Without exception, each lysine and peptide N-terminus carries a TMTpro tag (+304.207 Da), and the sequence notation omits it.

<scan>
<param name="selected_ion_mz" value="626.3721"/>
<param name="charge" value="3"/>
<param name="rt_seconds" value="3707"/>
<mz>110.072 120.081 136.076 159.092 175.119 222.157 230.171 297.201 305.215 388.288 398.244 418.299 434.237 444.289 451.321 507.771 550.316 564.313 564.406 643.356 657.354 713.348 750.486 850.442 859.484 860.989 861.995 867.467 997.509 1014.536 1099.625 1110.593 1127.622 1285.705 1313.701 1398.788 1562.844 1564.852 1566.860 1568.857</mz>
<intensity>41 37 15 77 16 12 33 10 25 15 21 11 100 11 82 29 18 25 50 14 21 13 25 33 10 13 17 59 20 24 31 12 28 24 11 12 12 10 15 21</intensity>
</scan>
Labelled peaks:
451.321  y1
564.406  y2
750.486  y3
867.467  b4
434.237  b4^2+
1014.536  b5
507.771  b5^2+
1127.622  b6
564.313  b6^2+
1313.701  b7
657.354  b7^2+
1398.788  y8-H2O
850.442  b4-NH3
997.509  b5-NH3
1110.593  b6-NH3
1099.625  a6
1285.705  a7
120.081  immonium F
136.076  immonium Y
159.092  immonium W
305.215  whole tag
Peptide candidates:
- RYQDFLWLK: 0.99
Modified residues: only the fixed ones
Elemental formula: C78[13C]14H139N17[15N]4O20
Calculated mass: 1876.0856 Da
Error: +4.7 ppm
Explained intensity: 70%
Bond coverage: 5 of 8
Protein: Sorting nexin-7 (Snx7, Q9CY18)
Order taken from the database: R1-D4

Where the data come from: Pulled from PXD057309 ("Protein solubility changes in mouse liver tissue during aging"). The sample was obtained from Mus musculus. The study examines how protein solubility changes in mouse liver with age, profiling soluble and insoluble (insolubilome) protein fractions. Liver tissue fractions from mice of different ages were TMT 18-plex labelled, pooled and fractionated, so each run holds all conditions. Sample details: run type: fraction series; material: liver; fraction: 15. The protease here was trypsin. Acquisition details: instrument Orbitrap Exploris 480, fragmentation HCD.